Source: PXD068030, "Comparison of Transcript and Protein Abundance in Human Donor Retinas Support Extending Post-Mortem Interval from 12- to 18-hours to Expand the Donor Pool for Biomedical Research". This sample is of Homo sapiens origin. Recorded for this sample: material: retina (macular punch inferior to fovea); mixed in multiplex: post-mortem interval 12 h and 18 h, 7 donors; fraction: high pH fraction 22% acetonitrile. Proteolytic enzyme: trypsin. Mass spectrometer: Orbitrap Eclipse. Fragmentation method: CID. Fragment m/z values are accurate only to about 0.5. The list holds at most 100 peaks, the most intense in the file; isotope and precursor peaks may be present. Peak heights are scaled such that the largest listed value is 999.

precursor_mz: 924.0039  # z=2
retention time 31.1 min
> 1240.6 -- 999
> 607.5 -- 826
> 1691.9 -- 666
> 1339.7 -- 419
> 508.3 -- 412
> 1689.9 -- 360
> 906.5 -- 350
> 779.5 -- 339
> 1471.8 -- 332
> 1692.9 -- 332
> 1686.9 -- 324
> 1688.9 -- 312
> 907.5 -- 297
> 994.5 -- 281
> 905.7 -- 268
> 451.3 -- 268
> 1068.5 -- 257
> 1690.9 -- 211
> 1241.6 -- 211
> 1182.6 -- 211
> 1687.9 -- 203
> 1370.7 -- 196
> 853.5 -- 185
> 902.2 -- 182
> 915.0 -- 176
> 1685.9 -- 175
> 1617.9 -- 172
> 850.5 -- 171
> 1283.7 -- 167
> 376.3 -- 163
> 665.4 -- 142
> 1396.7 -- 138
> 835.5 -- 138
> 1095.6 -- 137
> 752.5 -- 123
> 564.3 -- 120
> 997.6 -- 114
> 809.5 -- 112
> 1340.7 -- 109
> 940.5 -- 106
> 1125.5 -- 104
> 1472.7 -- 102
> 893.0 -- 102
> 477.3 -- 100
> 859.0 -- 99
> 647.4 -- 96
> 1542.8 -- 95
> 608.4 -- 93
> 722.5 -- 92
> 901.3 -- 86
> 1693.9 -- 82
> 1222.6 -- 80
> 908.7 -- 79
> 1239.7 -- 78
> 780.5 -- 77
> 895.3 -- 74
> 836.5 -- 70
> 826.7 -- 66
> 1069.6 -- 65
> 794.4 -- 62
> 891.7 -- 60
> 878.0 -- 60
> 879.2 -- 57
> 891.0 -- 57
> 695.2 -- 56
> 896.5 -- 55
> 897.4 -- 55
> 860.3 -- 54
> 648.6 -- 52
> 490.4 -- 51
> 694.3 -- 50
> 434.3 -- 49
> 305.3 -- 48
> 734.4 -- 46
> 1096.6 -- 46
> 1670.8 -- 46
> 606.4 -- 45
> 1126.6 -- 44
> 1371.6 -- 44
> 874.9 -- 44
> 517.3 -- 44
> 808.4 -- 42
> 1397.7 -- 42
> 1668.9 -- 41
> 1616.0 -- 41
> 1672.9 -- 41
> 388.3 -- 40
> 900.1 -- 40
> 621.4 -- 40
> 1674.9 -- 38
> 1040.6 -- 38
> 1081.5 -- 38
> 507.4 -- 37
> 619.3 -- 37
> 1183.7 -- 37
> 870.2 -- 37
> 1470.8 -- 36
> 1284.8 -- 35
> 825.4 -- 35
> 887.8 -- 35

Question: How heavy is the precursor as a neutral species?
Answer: Result 1845.993 Da; calc: (m/z − 1.00728) × 2.

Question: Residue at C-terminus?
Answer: Lysine [K].

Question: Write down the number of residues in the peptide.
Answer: Residues: 14.

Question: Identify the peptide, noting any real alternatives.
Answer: [TMTpro]-ATSTSTSGAGDVGK[TMTpro] (confidence 99%)

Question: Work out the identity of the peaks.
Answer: 376.3 -> b1, 434.3 -> y1-NH3, 451.3 -> y1, 477.3 -> b2, 490.4 -> y2-H2O, 508.3 -> y2, 564.3 -> b3, 607.5 -> y3, 608.4 -> y3 13C, 647.4 -> b4-H2O, 648.6 -> b4-H2O 13C, 665.4 -> b4, 722.5 -> y4, 734.4 -> b5-H2O, 752.5 -> b5, 779.5 -> y5, 780.5 -> y5 13C, 825.4 -> a6, 835.5 -> b6-H2O, 836.5 -> b6-H2O 13C, 850.5 -> y6, 853.5 -> b6, 907.5 -> y7, 915.0 -> precursor-H2O++, 940.5 -> b7, 994.5 -> y8, 997.6 -> b8, 1040.6 -> a9, 1068.5 -> b9, 1069.6 -> b9 13C, 1095.6 -> y9, 1096.6 -> y9 13C, 1125.5 -> b10, 1126.6 -> b10 13C, 1182.6 -> y10, 1183.7 -> y10 13C, 1222.6 -> b11-H2O, 1240.6 -> b11, 1241.6 -> b11 13C, 1283.7 -> y11, 1284.8 -> y11 13C, 1339.7 -> b12, 1340.7 -> b12 13C, 1370.7 -> y12, 1371.6 -> y12 13C, 1396.7 -> b13, 1397.7 -> b13 13C, 1471.8 -> y13, 1472.7 -> y13 13C

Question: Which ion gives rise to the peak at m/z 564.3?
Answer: At m/z 564.3 the ion is b3, which denotes the first 3 residues (ATS), charge 1+.

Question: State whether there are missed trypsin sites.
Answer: Missed cleavages: none.

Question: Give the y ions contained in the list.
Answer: y1, y2, y3, y4, y5, y6, y7, y8, y9, y10, y11, y12 and y13.

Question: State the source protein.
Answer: MAP7 domain-containing protein 2 (MAP7D2, Q96T17), residues 229 to 242.